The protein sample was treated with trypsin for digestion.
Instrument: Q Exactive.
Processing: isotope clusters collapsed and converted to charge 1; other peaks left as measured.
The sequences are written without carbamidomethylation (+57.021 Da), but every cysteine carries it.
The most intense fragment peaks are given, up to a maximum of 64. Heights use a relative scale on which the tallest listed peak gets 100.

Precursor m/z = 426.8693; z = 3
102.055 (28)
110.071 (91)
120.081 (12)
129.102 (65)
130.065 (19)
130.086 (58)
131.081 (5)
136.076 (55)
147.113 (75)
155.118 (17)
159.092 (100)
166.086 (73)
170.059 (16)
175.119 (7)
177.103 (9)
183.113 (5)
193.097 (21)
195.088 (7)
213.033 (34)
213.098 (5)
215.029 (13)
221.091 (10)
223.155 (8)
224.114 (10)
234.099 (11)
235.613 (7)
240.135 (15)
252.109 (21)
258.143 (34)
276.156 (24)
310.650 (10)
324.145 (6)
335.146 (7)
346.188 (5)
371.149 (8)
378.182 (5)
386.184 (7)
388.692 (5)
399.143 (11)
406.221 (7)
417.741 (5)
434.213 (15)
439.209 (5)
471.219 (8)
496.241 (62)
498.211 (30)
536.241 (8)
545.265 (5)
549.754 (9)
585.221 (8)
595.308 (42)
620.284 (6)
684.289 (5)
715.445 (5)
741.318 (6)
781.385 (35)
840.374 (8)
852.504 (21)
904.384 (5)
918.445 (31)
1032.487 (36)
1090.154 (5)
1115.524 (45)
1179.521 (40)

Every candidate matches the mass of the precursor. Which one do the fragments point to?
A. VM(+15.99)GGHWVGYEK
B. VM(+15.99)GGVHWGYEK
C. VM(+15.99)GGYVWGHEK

Option A. Tally of matched b and y ions: 11 for A, 7 for B and 5 for C.

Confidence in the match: secure, 99%
Fragment annotation: 102.055 = immonium E | 110.071 = immonium H | 129.102 = y(1)-H2O | 130.086 = y(1)-NH3 | 136.076 = immonium Y | 147.113 = y(1) | 159.092 = immonium W | 183.113 = b(2)-CH4SO | 193.097 = int(GY-CO) | 195.088 = int(GH) | 221.091 = int(GY) | 240.135 = b(3)-CH4SO | 252.109 = int(GGH) | 258.143 = y(2)-H2O | 276.156 = y(2) | 324.145 = int(HW) | 399.143 = int(M(+15.99)GGH) | 434.213 = b(5)-CH4SO | 496.241 = y(4) | 498.211 = b(5) | 595.308 = y(5) | 684.289 = b(6) | 781.385 = y(6) | 840.374 = b(8) | 918.445 = y(7) | 1032.487 = y(9) | 1115.524 = y(10)-CH4SO | 1179.521 = y(10)